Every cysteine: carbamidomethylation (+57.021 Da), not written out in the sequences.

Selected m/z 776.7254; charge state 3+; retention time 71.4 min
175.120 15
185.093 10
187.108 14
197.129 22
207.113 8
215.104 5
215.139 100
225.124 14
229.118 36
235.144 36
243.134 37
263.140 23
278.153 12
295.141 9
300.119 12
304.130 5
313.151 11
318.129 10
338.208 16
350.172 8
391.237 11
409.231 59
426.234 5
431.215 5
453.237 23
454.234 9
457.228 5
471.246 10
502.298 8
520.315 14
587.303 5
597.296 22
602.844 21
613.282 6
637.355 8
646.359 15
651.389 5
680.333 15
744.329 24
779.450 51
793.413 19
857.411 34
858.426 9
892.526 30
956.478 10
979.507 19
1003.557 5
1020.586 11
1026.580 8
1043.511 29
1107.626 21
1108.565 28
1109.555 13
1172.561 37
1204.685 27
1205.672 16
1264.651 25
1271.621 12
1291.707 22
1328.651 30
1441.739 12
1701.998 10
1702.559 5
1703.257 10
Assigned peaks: 175.120 (y1); 409.231 (y3); 597.296 (y5); 744.329 (y6); 857.411 (y7); 956.478 (y8); 1043.511 (y9); 1172.561 (y10); 1271.621 (y11); 1328.651 (y12); 1441.739 (y13); 243.134 (b2); 471.246 (b4); 680.333 (y6-CH4SO); 793.413 (y7-CH4SO); 1108.565 (y10-CH4SO); 1264.651 (y12-CH4SO); 225.124 (b2-H2O); 338.208 (b3-H2O); 453.237 (b4-H2O); 215.139 (a2); 187.108 (int VS); 215.104 (int DV); 229.118 (int ID); 300.119 (int STE-H2O); 318.129 (int STE); 431.215 (int STEL)
Leading candidate: EIIDVSTELGVESVIM(ox)GMPHR (80%) or EIIDVSTELGVESVIMGM(ox)PHR (20%)
The doubt is over which residue is modified.
Observed mass: 2327.154 Da
Probably co-isolated: VYSPSQIGAFILMK, 2+, precursor 777.43. Ions: 263.140 (b2); 278.153 (y2); 350.172 (b3); 391.237 (y3); 651.389 (y5); 779.450 (y7); 1020.586 (y9); 1107.626 (y10); 1291.707 (y12)

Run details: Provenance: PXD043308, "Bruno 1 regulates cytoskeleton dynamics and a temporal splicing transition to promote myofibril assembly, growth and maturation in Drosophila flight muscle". Source species: Drosophila melanogaster. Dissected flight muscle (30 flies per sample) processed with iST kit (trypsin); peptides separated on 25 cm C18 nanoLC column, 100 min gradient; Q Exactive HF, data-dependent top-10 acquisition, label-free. Enzyme used for proteolysis: trypsin. Acquisition: HCD on Q Exactive HF.